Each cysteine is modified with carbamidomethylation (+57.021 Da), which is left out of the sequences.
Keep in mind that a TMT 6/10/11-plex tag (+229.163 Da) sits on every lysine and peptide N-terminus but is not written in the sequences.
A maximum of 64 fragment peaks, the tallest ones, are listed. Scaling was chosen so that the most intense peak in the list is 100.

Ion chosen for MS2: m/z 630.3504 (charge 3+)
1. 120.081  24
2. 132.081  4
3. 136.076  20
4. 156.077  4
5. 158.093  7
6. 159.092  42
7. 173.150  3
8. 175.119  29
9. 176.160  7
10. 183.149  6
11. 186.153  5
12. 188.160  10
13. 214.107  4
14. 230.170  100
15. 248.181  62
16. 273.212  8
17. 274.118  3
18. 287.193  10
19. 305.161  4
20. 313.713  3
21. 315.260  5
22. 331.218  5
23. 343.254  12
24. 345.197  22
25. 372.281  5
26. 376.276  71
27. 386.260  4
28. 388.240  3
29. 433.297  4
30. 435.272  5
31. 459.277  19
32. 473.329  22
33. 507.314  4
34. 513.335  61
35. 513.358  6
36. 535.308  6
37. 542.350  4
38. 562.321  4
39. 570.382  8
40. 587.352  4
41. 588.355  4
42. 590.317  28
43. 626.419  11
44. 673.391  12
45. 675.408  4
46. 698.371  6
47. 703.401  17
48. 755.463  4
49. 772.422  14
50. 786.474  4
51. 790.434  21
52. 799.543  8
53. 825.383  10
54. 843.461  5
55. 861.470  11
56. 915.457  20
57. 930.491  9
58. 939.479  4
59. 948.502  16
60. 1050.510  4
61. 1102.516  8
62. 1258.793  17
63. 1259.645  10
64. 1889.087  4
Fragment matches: {"159.092": "imm. W", "230.170": "intact tag", "313.713": "y3^2", "331.218": "b1", "376.276": "y1", "459.277": "b2", "513.335": "y2", "562.321": "a3", "590.317": "b3", "626.419": "y3", "675.408": "a4", "703.401": "b4", "755.463": "y4", "772.422": "b5-H2O", "790.434": "b5", "843.461": "b6-H2O", "861.470": "b6", "930.491": "b7-H2O", "948.502": "b7"}
Suggested sequence: TQMLSASWELHK (high)
Molecular formula: C79[13C]8H139N19[15N]2O23S
Theoretical neutral mass: 1888.0282 Da
Mass error: +0.6 ppm
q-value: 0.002
Measured neutral mass: 1888.029 Da
Order taken from the database: none

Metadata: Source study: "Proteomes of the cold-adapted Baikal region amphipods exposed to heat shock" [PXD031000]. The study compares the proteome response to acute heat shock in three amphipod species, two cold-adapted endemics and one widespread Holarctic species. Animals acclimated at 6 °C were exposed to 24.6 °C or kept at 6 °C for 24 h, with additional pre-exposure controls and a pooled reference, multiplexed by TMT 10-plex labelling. Sample details: organism: Eulimnogammarus cyaneus; material: whole body; mixed conditions: heat shock (24.6 °C, 24 h), control 6 °C before and after exposition, pooled reference. Digestion was done with trypsin. Measurements were performed with Q Exactive as the instrument. Processing: isotope clusters collapsed and converted to charge 1; other peaks left as measured.